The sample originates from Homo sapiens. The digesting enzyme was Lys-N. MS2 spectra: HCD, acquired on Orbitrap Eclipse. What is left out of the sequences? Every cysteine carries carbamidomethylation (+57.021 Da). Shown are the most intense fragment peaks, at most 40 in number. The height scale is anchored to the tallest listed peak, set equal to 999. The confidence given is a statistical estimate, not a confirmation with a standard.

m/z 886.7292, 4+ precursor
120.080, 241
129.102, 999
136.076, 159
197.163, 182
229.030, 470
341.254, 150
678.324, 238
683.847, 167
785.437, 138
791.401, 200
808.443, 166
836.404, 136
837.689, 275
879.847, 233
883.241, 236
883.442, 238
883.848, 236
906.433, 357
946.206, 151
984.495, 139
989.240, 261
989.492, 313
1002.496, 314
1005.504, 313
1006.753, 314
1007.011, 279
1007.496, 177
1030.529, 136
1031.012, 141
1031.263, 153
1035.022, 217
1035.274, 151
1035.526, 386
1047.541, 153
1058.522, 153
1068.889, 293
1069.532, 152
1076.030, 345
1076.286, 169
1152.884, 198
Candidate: KVIPELNGKLTGM[Oxidation]AFRVPTANVSVVDLTCRLE
Estimated confidence: 60%
Lower-ranked matches: n/a
Ions assigned:
906.43	y7
1005.50	y8
120.08	imm(F)
678.32	y5
791.40	y6
808.44	b15^2
341.25	b3